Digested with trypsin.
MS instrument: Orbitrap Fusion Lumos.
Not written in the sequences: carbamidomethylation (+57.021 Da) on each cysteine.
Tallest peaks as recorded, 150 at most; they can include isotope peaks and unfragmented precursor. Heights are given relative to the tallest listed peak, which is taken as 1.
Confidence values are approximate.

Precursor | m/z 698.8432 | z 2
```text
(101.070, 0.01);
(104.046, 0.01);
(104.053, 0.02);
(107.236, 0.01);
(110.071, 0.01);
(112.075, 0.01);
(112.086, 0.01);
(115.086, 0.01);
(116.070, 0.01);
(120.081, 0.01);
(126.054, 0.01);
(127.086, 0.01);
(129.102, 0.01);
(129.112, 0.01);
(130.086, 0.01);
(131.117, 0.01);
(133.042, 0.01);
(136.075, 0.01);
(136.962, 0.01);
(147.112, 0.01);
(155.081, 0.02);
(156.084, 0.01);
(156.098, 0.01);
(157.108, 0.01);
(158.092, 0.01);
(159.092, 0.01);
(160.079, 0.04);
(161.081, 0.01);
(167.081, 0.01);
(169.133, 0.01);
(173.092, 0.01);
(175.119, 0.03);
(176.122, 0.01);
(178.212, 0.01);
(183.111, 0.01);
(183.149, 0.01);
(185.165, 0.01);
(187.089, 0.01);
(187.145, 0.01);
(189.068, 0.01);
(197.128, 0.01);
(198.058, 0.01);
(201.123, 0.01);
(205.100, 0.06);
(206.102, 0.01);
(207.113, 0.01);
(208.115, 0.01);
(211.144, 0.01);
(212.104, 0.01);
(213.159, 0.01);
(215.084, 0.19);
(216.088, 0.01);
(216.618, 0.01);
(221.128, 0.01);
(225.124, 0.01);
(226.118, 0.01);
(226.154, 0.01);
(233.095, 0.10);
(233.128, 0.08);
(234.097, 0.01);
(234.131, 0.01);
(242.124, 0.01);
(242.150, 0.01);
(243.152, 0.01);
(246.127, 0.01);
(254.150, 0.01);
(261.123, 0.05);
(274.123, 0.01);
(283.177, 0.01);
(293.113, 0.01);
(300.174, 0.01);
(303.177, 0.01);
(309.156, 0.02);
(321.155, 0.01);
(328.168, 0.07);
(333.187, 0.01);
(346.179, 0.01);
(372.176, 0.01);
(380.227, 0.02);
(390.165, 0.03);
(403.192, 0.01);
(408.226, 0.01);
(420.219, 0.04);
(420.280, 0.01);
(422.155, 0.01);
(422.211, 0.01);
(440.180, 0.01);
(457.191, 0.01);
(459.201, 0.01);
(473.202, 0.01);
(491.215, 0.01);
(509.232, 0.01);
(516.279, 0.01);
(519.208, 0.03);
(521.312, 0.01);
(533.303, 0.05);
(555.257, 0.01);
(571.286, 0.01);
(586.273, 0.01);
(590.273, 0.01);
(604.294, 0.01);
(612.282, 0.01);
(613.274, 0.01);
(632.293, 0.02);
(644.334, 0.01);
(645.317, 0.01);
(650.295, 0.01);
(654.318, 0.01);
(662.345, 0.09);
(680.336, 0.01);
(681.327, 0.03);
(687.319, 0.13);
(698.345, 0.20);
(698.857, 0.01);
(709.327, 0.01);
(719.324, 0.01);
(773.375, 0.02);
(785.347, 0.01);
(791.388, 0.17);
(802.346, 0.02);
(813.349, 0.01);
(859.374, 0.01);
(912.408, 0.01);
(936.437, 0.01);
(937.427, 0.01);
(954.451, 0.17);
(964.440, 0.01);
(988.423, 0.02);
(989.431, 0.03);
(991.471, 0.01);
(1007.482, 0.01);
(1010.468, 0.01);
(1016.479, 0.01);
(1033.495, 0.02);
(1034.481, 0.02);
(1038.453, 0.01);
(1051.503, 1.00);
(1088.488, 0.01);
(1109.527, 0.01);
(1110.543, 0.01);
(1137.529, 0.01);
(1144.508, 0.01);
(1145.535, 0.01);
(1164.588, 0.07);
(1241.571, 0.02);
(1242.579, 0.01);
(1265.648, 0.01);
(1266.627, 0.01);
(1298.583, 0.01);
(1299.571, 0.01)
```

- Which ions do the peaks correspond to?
  175.119 y1+ +R, 333.187 y3+ +GT, 420.219 y4+ +S, 533.303 y5+ +L, 662.345 y6+ +E, 791.388 y7+ +E, 954.451 y8+ +Y, 1051.503 y9+ +P, 1164.588 y10+ +I, 233.095 b2+ +MT, 346.179 b3+ +I, 157.108 y1-H2O+, 158.092 y1-NH3+, 403.192 y4-NH3+, 516.279 y5-NH3+, 644.334 y6-H2O+, 645.317 y6-NH3+, 773.375 y7-H2O+, 936.437 y8-H2O+, 937.427 y8-NH3+, 1033.495 y9-H2O+, 1034.481 y9-NH3+, 215.084 b2-H2O+, 328.168 b3-H2O+, 205.100 a2+, 183.111 internal-LS-H2O, 183.149 internal-IP-CO, 201.123 internal-LS, 211.144 internal-IP, 233.128 internal-PY-CO, 261.123 internal-PY, 293.113 internal-YE, 372.176 internal-EEL, 390.165 internal-PYE, 422.155 internal-YEE, 519.208 internal-PYEE, 632.293 internal-PYEEL, 719.324 internal-PYEELS, 104.053 M immonium, 112.086 R-NH3 immonium, 129.112 R immonium, 136.075 Y immonium, 176.122 y1+ isotope, 206.102 a2+ isotope, 216.088 b2-H2O+ isotope, 234.097 b2+ isotope, 234.131 internal-PY-CO isotope

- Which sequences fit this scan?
  MTIPYEELSGTR
Confidence: very high

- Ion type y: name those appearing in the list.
  y1, y3, y4, y5, y6, y7, y8, y9 and y10.

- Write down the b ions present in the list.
  b2 and b3.